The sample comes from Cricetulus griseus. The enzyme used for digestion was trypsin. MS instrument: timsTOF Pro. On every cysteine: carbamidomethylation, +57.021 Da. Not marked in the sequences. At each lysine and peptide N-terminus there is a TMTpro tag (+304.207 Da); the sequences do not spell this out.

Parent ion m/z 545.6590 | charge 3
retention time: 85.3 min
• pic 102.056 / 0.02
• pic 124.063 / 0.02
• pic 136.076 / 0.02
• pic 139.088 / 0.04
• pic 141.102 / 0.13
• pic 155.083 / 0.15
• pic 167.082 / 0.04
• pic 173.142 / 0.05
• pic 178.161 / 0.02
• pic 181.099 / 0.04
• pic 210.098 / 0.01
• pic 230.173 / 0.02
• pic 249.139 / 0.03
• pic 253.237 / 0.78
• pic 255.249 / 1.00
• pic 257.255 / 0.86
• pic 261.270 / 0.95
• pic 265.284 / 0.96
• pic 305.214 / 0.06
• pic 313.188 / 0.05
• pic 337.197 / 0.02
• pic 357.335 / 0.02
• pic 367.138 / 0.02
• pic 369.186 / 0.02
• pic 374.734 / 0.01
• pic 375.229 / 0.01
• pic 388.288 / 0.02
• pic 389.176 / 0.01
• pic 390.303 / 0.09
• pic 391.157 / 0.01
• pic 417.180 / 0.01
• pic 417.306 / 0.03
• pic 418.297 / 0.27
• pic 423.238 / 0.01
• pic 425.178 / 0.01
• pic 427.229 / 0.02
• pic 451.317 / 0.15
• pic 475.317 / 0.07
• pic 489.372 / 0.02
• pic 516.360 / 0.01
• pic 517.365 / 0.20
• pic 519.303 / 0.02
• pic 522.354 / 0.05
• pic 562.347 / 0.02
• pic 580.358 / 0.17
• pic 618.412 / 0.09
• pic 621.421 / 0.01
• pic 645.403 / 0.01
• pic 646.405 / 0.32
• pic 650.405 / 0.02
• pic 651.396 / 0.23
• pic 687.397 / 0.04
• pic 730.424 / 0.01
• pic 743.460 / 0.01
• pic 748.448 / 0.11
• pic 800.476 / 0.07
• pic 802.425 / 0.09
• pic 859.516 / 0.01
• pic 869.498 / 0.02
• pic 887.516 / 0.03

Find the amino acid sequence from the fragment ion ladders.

The precursor, m/z 545.6590 with charge state 3+, has neutral mass 1633.955 Da.

Here is the y series, read from the C-terminus and starting from water plus a proton (19.018):
y1 451.317: +432.299 = K(+304.21)
y2 580.358: +129.041 = E
y3 651.396: +71.038 = A
y4 748.448: +97.052 = P
Step from the final y ion to the whole peptide (MH+): 886.51 = a gap (residues unknown)

The b ladder begins at 1.007 (a proton) and is read from the N-terminus:
b1 418.297: +417.290 = L/I with the terminal +304.21
b2 517.365: +99.068 = V
b3 646.405: +129.040 = E
b4 743.460: +97.055 = P
b5 800.476: +57.016 = G
b6 887.516: +87.040 = S

Answer: the peptide is LVEPGSPAEK, with calculated mass 1633.954 Da. The ladders do not distinguish L from I.

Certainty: very strong, 99%
Ion assignments: 102.06 imm(E) | 305.21 cleaved tag | 390.30 a1+ | 418.30 b1+ | 451.32 y1+ | 489.37 a2+ | 517.37 b2+ | 562.35 y2-H2O+ | 580.36 y2+ | 618.41 a3+ | 646.41 b3+ | 651.40 y3+ | 743.46 b4+ | 748.45 y4+ | 800.48 b5+ | 859.52 a6+ | 869.50 b6-H2O+ | 887.52 b6+